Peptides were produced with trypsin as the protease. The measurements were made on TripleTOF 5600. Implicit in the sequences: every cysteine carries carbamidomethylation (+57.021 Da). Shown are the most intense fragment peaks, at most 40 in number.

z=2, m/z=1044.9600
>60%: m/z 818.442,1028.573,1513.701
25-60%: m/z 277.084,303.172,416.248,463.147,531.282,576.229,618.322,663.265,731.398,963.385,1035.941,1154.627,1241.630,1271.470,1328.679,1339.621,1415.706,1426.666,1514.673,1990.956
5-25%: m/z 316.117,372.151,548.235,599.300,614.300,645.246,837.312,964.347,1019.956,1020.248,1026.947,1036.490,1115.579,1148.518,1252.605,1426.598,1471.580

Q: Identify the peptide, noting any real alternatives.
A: ADEM(+15.99)ISSSGS(+79.97)PLSLSDLQR [very strong, 98%]

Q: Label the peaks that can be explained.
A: internal EM(+15.99) 277.084 | y2+ 303.172 | b3+ 316.117 | b4+ 463.147 | y4+ 531.282 | a5+ 548.235 | b5+ 576.229 | y5+ 618.322 | b6-H2O+ 645.246 | b6+ 663.265 | y6+ 731.398 | y7+ 818.442 | b10-H3PO4+ 963.385 | y9+ 1028.573 | p-H2O++ 1035.941 | y11-H3PO4+ 1154.627 | y12-H3PO4+ 1241.630 | y11+ 1252.605 | b12+ 1271.470 | y13-H3PO4+ 1328.679 | y12+ 1339.621 | y14-H3PO4+ 1415.706 | y13+ 1426.666 | b14+ 1471.580 | y14+ 1513.701

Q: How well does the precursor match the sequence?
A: The mass error is -1.3 ppm, as the calculated m/z is 1044.9614.